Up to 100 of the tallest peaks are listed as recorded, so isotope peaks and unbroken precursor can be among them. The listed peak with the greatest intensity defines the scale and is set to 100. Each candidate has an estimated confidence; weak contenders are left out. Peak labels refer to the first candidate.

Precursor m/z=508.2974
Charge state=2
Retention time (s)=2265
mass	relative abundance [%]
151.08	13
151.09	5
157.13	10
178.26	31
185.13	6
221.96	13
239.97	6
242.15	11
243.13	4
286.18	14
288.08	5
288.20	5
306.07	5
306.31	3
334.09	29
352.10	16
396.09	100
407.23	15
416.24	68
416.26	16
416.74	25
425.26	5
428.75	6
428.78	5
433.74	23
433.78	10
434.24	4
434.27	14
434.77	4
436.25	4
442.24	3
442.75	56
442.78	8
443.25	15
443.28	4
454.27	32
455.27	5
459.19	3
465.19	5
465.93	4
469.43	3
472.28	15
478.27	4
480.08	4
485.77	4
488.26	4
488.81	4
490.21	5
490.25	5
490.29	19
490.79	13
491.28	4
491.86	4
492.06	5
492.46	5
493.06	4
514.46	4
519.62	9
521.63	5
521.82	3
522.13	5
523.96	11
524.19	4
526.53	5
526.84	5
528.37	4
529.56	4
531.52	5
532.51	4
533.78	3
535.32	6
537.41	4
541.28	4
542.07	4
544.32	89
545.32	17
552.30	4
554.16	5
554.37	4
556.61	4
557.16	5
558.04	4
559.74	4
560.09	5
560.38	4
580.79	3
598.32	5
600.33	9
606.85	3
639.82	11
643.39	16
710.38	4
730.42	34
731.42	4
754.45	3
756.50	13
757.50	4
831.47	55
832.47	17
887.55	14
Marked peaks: 288.20 (y2); 416.26 (y3); 544.32 (y4); 643.39 (y5); 730.42 (y6); 831.47 (y7); 416.24 (y7^2); 185.13 (b2); 286.18 (b3); 472.28 (b5); 600.33 (b6); 442.75 (b8^2); 407.23 (y7-H2O^2); 454.27 (b5-H2O); 710.38 (b7-H2O); 433.74 (b8-H2O^2); 434.24 (b8-NH3^2); 157.13 (a2); 416.74 (y7^2+i); 443.25 (b8^2+i); 455.27 (b5-H2O+i); 545.32 (y4+i); 731.42 (y6+i); 832.47 (y7+i)
ID: AITSVQQRL [0.99]
Calculated mass: 1014.5822 Da | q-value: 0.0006 | Source protein: Eukaryotic peptide chain release factor subunit 1 (ETF1, P62495) | Position in protein: 74-82 | Organism: Homo sapiens | Observed mass: 1014.580 Da

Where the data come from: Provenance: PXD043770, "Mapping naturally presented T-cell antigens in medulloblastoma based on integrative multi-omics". Derived from Homo sapiens. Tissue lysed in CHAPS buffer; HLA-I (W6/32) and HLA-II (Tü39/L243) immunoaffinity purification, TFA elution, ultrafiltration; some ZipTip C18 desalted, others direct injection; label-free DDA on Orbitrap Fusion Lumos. Sample conditions: material: brain tumor tissue; clinical group: medulloblastoma; extract: HLA class I immunoprecipitation (W6/32). The peptides were not produced by a protease digestion step. Tandem mass spectra were obtained on Orbitrap Fusion Lumos by means of CID fragmentation.